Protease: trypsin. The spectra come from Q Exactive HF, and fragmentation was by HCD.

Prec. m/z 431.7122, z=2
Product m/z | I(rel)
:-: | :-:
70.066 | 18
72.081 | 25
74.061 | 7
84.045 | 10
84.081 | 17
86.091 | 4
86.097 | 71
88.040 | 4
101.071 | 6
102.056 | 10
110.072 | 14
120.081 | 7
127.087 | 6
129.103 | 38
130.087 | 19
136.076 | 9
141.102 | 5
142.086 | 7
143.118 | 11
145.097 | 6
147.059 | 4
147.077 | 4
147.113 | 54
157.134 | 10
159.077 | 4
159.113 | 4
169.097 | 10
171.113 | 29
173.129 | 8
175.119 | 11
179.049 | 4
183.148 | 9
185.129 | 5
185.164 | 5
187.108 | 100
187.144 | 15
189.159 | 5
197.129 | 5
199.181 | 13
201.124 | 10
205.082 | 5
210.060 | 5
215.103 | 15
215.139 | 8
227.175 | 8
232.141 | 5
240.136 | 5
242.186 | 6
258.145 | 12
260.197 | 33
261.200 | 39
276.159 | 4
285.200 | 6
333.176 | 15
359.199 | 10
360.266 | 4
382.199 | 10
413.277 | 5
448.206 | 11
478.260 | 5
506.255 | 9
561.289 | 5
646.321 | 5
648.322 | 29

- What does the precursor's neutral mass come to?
  861.410 Da, calculated as (m/z − 1.00728) × 2.

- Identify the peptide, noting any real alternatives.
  {"DVSIDGEK": 0.99}

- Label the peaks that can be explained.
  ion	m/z
a2	187.108
imm. L/I	86.097
y1	147.113
y1-H2O	129.103
y6	648.322
imm. V	72.081
y1-NH3	130.087
imm. K-NH3	84.081
y3	333.176
b2	215.103
y2-H2O	258.145
y4	448.206
internal-SI	201.124
imm. E-H2O	84.045
imm. E	102.056
internal-SI-CO	173.129
y5	561.289
a1	88.040
y2	276.159

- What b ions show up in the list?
  b2.

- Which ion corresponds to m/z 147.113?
  What appears at m/z 147.113 is y1, namely the last residue (K), charge 1+.